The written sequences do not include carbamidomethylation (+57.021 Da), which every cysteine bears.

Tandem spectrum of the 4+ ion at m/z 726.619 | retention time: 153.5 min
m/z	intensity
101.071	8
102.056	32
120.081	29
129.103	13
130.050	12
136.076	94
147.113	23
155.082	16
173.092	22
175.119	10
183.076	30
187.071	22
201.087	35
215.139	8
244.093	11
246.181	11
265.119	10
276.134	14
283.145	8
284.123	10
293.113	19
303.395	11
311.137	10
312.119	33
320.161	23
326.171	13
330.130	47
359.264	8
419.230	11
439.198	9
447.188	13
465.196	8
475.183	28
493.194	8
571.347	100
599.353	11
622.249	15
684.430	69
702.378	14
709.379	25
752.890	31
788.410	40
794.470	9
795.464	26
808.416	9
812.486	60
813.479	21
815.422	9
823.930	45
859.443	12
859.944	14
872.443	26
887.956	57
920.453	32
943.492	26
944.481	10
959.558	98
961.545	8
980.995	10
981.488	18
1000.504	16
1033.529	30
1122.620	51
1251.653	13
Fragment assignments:
102.056	immonium E
120.081	immonium F
175.119	y1
244.093	internal-GEG
599.353	b5
709.379	y12²⁺
752.890	y13²⁺
788.410	y14²⁺
815.422	b7
823.930	y15²⁺
859.443	y16²⁺
859.944	y16²⁺ isotope
872.443	b8
887.956	y17²⁺
943.492	b9
980.995	y19²⁺
981.488	y19²⁺ isotope
1000.504	b10
First choice: RLSLESEGAGEGAAASPELSALEEAFRR [0.90]
Modified residues: none | Monoisotopic mass: 2902.4421 Da | Bonds covered: 12 of 27 | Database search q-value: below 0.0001
Looks chimeric with: EAEYFQLPDLVK, charge 2, m/z 726.37; its peaks: y1 147.113, b2 201.087, y2 246.181, b3 330.130, y3 359.264, b4 493.194, y5 571.347, y6 684.430, y7 812.486, y8 959.558, y9 1122.620

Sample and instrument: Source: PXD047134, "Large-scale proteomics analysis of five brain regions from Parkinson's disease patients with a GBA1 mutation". The origin of the sample is Homo sapiens. Sample details: material: brain tissue; clinical group: idiopathic Parkinson's disease. Digestion of the proteins employed trypsin. Fragment spectra were generated by HCD and measured on Q Exactive HF.